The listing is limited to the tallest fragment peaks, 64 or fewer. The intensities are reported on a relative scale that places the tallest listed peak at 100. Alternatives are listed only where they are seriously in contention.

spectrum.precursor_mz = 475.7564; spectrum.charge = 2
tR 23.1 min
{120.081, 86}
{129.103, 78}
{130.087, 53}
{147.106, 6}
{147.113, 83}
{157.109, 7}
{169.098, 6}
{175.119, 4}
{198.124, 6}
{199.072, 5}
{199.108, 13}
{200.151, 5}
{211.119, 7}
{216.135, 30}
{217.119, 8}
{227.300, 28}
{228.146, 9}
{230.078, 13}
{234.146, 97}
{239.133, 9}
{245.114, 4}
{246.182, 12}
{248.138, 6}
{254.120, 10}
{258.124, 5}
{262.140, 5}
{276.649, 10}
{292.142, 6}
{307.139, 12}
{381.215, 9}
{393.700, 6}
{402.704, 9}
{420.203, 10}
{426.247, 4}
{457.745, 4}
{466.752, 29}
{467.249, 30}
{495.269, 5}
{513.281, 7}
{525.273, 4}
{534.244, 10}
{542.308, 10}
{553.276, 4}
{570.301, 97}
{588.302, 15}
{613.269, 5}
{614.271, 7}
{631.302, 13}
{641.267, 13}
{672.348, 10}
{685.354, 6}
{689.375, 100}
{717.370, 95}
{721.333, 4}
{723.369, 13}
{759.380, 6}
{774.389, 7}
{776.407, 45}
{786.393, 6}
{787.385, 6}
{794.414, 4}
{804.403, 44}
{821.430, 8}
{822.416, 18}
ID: RAPTSGFSK (confidence 0.99)
Modified residues: none
Precursor error: +0.1 ppm
Bond coverage: 7 of 8
Measured neutral mass: 949.498 Da
Interpreted peaks:
147.113: y1
234.146: y2
381.215: y3
525.273: y5
723.369: y7
794.414: y8
228.146: b2
426.247: b4
513.281: b5
570.301: b6
717.370: b7
804.403: b8
402.704: b8^2
129.103: y1-18
130.087: y1-17
216.135: y2-18
217.119: y2-17
211.119: b2-17
495.269: b5-18
248.138: b5-18^2
553.276: b6-17
276.649: b6-18^2
786.393: b8-18
393.700: b8-18^2
200.151: a2
542.308: a6
689.375: a7
776.407: a8
466.752: prec-18^2
467.249: prec-17^2
169.098: int(AP)
199.108: int(PT)
120.081: immonium F

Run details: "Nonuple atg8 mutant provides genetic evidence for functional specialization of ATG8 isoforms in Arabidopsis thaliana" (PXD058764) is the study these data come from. Organism of origin: Arabidopsis thaliana. Conditions of this sample: strain: Col-0; material: seedlings, 7-day-old; extract: streptavidin pull-down of biotinylated proteins, on-bead trypsin digest. Protease used: trypsin. Which instrument and fragmentation? Orbitrap Exploris 480 and HCD.